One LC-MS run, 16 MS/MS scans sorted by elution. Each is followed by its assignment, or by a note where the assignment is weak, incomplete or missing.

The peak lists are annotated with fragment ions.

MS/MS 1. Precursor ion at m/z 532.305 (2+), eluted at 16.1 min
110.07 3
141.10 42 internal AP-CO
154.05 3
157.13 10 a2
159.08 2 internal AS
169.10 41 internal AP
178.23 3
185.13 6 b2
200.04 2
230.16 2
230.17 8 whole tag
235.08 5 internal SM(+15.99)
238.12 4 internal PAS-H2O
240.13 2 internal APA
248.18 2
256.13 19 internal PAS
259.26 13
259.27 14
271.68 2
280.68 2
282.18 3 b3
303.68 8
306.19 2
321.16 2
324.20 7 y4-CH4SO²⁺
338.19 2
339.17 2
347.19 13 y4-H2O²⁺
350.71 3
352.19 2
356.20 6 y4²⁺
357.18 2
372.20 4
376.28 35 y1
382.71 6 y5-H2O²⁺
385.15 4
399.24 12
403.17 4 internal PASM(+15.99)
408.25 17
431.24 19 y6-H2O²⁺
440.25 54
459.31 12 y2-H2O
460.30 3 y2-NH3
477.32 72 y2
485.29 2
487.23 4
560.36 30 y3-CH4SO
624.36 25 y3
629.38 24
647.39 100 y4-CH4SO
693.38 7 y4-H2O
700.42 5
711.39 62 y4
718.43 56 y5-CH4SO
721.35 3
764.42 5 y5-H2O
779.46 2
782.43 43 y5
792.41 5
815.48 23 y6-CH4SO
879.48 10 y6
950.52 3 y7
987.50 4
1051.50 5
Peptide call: LAPASM(+15.99)TK(+229.16)
ID confidence: 99%
Lower-ranked matches: none
Calculated mass: 1062.5946 Da

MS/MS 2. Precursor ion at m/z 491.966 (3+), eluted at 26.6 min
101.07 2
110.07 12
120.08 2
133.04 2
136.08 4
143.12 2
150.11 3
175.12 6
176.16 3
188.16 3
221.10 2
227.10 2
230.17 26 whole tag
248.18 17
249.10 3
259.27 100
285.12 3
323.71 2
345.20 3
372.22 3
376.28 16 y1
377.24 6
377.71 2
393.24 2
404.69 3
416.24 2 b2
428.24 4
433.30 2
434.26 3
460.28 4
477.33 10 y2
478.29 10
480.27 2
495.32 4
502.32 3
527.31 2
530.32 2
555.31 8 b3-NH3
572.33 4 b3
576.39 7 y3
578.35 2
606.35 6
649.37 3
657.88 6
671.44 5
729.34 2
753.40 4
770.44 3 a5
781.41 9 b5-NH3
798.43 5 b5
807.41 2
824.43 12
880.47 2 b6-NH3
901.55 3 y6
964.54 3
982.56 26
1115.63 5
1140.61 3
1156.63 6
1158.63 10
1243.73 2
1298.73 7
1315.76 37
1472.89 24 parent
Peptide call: (+229.16)-GERPEVVTK(+229.16) selected as M+1
ID confidence: 90%
Lower-ranked matches: none
Calculated mass: 1471.8764 Da

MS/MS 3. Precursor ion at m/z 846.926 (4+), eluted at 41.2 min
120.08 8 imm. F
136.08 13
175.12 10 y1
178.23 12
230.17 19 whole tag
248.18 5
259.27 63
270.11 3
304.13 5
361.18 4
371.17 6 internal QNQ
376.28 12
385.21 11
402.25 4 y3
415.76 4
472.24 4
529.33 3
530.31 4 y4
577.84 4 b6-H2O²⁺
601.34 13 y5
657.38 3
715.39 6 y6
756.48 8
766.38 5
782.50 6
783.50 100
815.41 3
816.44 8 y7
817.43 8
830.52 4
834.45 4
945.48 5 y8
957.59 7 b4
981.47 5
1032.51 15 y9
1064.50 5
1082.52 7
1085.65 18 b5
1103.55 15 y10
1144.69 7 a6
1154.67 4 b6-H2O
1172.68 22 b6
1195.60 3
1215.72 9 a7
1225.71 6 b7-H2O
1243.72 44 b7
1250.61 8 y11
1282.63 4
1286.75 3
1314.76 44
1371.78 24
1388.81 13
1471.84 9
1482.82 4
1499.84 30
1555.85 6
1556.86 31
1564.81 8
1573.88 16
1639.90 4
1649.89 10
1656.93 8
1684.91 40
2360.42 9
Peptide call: (+229.16)-K(+229.16)QNQQSASGQGQFGTEFASETNAQQVR
ID confidence: 75%
Lower-ranked matches: none

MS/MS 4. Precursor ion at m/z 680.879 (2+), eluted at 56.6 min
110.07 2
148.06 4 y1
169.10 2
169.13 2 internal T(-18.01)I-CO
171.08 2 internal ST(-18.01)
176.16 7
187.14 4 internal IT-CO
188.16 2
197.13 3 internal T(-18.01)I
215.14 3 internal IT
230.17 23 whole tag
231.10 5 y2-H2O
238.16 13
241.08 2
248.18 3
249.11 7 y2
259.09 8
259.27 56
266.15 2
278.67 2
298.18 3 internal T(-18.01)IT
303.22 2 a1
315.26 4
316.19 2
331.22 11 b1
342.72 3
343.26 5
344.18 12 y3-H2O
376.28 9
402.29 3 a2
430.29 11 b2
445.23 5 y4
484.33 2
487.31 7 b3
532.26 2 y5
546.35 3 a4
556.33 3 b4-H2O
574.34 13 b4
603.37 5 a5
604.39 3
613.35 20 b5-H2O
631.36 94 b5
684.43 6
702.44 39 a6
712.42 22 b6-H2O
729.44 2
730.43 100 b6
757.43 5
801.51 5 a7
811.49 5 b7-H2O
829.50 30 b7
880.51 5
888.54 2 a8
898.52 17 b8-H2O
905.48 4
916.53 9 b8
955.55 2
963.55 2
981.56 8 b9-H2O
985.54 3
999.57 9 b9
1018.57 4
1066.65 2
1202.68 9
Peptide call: (+229.16)-TVGSGVVST(-18.01)ITE
ID confidence: 70%
Lower-ranked matches: (+229.16)-TVGSGVVS(-18.01)TITE - 15%
Same sequence; the site is what is uncertain.

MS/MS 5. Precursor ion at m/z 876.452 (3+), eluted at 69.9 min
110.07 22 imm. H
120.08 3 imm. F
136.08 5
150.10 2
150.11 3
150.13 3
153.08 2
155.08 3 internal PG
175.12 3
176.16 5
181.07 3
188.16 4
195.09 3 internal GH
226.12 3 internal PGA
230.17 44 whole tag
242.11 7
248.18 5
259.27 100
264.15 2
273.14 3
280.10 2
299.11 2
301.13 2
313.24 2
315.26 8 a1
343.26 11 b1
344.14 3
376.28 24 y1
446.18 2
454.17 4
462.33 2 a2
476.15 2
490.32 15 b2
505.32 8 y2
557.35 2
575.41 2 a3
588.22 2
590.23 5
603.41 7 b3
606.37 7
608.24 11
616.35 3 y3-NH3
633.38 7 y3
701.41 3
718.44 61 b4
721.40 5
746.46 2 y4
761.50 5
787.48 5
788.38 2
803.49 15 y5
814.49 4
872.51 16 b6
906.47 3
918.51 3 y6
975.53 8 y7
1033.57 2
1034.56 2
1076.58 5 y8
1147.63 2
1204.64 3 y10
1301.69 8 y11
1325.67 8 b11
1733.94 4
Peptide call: (+229.16)-IFIDPGHGGSDPGATGN(+0.98)GLQEK(+229.16) selected as M+1
ID confidence: 90%
Lower-ranked matches: none
Calculated mass: 2625.3440 Da

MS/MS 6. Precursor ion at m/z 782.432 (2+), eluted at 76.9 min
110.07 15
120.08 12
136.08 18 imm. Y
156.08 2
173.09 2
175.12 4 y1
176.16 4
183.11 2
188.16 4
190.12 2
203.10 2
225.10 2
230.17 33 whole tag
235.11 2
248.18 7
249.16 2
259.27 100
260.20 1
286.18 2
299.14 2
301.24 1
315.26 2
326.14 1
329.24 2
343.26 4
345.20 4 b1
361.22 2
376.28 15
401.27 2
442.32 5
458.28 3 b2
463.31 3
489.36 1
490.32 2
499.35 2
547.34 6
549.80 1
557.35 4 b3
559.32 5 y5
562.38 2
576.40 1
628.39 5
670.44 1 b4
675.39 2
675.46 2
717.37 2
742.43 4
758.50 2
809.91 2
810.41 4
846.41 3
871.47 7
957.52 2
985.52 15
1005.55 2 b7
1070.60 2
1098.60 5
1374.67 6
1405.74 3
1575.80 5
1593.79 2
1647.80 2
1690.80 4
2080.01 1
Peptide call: (+229.16)-DLVIGYDSPLSR
ID confidence: 75%
Lower-ranked matches: none

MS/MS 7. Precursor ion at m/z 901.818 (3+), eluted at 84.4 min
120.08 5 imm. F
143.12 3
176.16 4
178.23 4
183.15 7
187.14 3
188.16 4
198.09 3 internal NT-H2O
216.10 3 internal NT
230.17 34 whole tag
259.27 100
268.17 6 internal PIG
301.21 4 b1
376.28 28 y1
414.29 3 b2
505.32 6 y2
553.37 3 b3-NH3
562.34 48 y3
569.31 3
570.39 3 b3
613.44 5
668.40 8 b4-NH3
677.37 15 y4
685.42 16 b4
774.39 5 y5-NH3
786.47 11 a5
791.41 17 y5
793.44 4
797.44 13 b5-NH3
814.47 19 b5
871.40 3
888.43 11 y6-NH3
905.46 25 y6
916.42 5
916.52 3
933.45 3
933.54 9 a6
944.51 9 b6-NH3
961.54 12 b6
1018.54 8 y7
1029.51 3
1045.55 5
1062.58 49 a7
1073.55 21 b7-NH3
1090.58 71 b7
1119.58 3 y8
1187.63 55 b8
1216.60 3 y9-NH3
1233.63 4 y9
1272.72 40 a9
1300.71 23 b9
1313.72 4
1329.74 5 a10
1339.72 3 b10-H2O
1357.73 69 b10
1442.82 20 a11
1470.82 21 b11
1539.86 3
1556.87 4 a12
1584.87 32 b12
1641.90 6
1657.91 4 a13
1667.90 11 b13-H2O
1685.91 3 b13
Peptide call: (+229.16)-AIRDEFEPIGLNTLNNN(+0.98)GQ(+0.98)K(+229.16)
ID confidence: 99%
Lower-ranked matches: none
Calculated mass: 2702.4281 Da

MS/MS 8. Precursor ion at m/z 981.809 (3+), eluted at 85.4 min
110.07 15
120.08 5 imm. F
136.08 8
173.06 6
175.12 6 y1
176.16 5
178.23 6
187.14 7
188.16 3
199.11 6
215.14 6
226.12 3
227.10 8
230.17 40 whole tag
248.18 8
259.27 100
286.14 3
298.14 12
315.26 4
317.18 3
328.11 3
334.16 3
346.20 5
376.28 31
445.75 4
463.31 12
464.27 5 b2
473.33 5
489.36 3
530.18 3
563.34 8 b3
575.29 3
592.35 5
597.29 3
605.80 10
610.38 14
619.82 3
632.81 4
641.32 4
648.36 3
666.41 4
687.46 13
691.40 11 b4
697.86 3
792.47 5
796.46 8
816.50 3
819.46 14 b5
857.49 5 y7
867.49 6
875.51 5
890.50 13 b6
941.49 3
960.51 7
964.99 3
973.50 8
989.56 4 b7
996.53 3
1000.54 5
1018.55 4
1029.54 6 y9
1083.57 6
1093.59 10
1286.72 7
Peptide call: (+229.16)-SFVQQAVM(+15.99)VTN(+0.98)GFEEGDQEQAILR selected as M+1
ID confidence: 85%
Lower-ranked matches: none
Calculated mass: 2941.4330 Da

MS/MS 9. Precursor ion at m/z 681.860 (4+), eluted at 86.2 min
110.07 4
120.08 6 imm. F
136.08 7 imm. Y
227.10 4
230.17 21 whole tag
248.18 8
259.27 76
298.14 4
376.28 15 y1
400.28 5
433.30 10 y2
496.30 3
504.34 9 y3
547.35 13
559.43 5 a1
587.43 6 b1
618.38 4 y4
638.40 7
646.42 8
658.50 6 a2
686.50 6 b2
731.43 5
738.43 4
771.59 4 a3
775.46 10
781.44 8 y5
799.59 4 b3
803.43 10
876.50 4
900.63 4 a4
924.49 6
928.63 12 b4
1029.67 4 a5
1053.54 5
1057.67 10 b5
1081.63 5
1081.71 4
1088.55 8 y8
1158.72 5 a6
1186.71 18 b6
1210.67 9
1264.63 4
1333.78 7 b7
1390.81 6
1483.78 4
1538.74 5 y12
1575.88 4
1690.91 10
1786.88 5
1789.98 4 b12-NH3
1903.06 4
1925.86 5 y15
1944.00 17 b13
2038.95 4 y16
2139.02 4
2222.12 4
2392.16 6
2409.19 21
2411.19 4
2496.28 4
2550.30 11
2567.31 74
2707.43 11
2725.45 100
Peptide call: (+229.16)-K(+229.16)VLEEEFSSELGDYNAGK(+229.16) and a sodium ion in place of a proton (+21.982 Da), position not fixed by the fragments
ID confidence: 90%
Lower-ranked matches: none

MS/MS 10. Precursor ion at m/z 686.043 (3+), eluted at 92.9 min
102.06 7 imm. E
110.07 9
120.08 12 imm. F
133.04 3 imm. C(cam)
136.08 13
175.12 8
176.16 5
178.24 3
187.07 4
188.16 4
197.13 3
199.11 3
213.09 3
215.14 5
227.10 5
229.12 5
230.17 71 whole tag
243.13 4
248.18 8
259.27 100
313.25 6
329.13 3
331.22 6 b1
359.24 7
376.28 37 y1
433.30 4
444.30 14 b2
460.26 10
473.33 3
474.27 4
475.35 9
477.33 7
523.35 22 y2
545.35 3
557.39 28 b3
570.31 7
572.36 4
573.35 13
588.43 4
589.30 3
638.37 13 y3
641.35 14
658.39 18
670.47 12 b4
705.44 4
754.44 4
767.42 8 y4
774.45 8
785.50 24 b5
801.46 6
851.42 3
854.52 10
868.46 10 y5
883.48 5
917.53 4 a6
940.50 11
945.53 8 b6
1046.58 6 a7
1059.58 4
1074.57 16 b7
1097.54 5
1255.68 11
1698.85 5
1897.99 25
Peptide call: (+229.16)-TIILDC(+57.02)ELTEDFK(+229.16) selected as M+1
ID confidence: 99%
Lower-ranked matches: none
Calculated mass: 2054.1011 Da

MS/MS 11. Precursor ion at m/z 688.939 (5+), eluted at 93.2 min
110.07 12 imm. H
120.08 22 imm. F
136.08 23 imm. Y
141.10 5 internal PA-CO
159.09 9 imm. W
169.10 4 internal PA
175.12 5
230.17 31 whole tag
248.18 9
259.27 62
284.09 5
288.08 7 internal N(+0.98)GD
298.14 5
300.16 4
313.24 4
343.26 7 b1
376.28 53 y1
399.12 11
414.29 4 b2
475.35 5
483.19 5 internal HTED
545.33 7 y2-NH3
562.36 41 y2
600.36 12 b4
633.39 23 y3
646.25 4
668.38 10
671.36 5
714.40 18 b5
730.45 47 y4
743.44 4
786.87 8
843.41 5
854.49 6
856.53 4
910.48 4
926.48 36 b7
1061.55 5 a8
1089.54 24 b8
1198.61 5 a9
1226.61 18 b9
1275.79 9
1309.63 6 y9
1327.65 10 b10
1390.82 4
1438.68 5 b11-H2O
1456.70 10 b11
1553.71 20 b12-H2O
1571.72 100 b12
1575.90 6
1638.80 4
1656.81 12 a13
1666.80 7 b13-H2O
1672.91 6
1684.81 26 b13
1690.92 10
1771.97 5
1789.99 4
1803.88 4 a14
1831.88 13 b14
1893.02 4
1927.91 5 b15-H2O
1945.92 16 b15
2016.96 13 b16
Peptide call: (+229.16)-IAGENPDYHTEDLFNAIEN(+0.98)GDYPAWK(+229.16) selected as M+2
ID confidence: 90%
Lower-ranked matches: none
Calculated mass: 3437.6458 Da

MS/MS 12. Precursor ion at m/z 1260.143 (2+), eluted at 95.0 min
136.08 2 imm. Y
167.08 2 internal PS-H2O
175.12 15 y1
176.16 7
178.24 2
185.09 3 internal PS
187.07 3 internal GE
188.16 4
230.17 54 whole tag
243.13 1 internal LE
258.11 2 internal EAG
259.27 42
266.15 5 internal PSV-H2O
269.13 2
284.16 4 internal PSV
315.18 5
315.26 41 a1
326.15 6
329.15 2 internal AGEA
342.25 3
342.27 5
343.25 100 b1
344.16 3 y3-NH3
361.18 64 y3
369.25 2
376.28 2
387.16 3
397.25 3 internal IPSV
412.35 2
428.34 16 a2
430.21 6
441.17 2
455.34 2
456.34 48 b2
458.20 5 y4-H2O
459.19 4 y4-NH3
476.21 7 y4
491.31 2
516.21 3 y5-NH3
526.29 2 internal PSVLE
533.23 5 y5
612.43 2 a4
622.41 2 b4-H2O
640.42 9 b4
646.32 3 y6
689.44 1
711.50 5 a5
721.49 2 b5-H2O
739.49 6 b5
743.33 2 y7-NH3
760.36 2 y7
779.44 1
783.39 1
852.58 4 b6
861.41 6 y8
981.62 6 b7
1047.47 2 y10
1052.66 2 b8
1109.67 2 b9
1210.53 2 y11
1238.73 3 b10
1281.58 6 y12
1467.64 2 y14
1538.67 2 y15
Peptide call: (+229.16)-LIPSVLEAGEAYGETNIGN(+0.98)GER
ID confidence: 99%
Lower-ranked matches: none
Calculated mass: 2518.2754 Da

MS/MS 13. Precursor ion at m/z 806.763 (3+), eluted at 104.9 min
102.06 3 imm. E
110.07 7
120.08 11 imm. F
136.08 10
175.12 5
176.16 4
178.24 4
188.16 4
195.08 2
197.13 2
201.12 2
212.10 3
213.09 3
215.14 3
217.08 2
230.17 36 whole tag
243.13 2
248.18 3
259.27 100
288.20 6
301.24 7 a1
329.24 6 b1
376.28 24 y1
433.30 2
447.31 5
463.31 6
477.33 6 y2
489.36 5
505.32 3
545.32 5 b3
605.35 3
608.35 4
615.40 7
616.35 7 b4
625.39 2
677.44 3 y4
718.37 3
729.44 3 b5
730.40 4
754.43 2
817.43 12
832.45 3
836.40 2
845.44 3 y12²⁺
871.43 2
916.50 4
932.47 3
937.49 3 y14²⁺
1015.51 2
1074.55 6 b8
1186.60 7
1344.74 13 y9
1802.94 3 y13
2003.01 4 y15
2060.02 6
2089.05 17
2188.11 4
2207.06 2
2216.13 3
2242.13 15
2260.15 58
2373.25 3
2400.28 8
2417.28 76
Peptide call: (+229.16)-VSEALTEDEQFLQSLTK(+229.16) plus a sodium ion in place of a proton (+21.982 Da), site not determined
ID confidence: 90%
Lower-ranked matches: none

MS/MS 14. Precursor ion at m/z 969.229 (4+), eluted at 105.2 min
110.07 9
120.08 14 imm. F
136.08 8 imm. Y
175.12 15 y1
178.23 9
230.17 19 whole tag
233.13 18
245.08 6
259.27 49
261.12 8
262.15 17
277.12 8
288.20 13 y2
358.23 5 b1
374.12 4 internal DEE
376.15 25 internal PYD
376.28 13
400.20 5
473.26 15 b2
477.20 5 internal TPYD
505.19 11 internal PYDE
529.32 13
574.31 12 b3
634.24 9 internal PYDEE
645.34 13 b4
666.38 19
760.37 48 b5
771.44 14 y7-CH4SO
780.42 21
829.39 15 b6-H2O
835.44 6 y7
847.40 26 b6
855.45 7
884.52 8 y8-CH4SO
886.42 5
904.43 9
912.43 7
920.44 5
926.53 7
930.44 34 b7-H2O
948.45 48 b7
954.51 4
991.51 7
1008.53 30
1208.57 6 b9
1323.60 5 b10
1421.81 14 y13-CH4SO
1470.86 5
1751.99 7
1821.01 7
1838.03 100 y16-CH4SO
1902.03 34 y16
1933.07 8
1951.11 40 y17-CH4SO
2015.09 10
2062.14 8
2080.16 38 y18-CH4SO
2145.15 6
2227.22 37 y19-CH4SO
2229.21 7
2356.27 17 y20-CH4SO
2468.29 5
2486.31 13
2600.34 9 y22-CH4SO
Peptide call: (+229.16)-QDTADSTPYDEEFEIPYRPNLNVISALM(+15.99)EIR selected as M+2
ID confidence: 85%
Lower-ranked matches: none
Calculated mass: 3870.8825 Da

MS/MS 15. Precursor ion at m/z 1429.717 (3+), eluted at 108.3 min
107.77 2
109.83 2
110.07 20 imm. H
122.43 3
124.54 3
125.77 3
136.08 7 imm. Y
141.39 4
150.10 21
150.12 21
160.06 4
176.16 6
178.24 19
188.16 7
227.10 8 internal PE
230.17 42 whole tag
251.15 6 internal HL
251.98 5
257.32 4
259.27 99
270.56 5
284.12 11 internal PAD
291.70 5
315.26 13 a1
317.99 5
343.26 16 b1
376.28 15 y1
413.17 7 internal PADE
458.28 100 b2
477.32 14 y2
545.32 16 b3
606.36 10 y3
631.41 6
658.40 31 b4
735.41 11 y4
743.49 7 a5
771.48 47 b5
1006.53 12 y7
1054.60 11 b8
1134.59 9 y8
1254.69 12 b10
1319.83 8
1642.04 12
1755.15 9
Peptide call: (+229.16)-LN(+0.98)SLLPADEAPEYTEGYEGFYHLLSIQGDVEETK(+229.16)
ID confidence: 90%
Lower-ranked matches: none
Calculated mass: 4286.1200 Da

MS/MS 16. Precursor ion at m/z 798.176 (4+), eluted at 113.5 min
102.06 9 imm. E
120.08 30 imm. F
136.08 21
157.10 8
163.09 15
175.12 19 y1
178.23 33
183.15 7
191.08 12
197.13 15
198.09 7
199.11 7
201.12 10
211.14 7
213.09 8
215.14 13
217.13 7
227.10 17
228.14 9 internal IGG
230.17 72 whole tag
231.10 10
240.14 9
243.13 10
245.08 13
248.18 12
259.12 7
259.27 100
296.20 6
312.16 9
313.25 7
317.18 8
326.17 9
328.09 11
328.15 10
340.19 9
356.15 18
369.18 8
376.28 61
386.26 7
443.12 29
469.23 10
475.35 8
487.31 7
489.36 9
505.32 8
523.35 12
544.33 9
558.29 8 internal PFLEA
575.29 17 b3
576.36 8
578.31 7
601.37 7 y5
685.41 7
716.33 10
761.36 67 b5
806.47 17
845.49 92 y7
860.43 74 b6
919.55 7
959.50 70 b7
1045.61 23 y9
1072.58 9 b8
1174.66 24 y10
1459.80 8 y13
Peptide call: (+229.16)-ETN(+0.98)ADVVITEIGGTVGDIESLPFLEAIR selected as M+1
ID confidence: 75%
Lower-ranked matches: none

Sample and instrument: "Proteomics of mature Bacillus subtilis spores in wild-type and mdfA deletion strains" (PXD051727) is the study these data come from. Organism(s): Bacillus subtilis PY79. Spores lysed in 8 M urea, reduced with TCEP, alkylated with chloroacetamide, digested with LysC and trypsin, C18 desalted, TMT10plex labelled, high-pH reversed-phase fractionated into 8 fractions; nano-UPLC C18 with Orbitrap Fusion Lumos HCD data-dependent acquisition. Conditions of this sample: strain: PY79; material: mature spores; extract: high pH reversed-phase peptide fraction; fraction: 3. Protease used: trypsin.